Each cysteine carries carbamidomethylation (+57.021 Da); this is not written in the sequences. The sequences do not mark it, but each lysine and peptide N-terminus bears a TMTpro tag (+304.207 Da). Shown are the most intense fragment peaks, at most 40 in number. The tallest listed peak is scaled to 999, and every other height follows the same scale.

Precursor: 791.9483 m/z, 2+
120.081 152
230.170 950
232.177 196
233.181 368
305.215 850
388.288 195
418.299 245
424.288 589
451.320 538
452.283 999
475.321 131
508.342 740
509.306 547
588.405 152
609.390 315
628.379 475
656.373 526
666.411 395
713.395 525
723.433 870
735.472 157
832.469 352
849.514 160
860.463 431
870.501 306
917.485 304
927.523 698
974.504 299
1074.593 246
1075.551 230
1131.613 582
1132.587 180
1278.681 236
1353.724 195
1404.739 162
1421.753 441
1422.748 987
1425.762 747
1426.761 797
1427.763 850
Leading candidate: FGFGFGGTGK [confident, 99%]
PTMs: only the fixed ones
Intensity explained: 61%
From protein: ATP-dependent RNA helicase DDX1 (DDX1, Q92499)
Order taken from the database: none
Annotated peaks: {"imm F": 120.08, "intact tag": 305.22, "a1+": 424.29, "y1+": 451.32, "b1+": 452.28, "y2+": 508.34, "b2+": 509.31, "y3+": 609.39, "a3+": 628.38, "b3+": 656.37, "y4+": 666.41, "b4+": 713.40, "y5+": 723.43, "a5+": 832.47, "b5+": 860.46, "y6+": 870.50, "b6+": 917.49, "y7+": 927.52, "b7+": 974.50, "y8+": 1074.59, "b8+": 1075.55, "y9+": 1131.61}

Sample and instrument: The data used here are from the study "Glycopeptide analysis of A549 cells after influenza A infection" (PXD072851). Sample details: organism: Homo sapiens; influenza A virus; strain: A549; material: cells; fraction: F13. For digestion, trypsin was used. Tandem mass spectra were obtained by HCD.